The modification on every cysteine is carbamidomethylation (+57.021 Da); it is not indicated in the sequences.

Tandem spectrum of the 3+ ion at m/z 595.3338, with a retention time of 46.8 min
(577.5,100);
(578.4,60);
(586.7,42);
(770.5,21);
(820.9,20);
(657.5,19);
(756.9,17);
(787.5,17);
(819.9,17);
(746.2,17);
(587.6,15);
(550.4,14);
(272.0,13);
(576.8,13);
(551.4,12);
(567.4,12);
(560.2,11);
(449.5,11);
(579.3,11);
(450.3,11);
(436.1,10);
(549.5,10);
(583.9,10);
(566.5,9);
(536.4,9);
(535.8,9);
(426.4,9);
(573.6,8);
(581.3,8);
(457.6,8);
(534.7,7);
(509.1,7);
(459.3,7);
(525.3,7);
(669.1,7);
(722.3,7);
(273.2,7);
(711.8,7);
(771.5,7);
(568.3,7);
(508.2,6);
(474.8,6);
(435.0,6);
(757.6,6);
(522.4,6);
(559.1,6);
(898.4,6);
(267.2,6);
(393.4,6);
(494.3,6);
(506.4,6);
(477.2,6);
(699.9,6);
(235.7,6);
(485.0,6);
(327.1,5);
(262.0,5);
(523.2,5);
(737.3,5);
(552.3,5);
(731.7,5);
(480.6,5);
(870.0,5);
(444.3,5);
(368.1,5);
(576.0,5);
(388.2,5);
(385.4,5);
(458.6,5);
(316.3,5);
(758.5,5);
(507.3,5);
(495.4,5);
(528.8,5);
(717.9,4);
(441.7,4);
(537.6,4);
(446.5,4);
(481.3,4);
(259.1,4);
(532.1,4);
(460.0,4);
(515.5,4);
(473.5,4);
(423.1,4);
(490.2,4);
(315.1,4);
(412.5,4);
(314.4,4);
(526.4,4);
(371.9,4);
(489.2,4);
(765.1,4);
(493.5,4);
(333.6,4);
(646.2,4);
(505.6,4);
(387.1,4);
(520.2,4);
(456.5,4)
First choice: RN[Deamidated]NGTLLVQSLHGVFK [70%]; alternatively RNN[Deamidated]GTLLVQSLHGVFK [25%]
Assignments, taking the likeliest candidate: 426.4 = b8-H2O 2+ or b4-NH3, 449.5 = y8-H2O 2+, 450.3 = y4, 657.5 = b6, 746.2 = b14 2+, 756.9 = y14 2+, 770.5 = b7, 771.5 = b7 M+1, 787.5 = y7, 819.9 = b15 2+

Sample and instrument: Enzyme used for proteolysis: trypsin. Run on LTQ Orbitrap, fragmented with CID. Expect fragment mass errors of up to 0.5 m/z.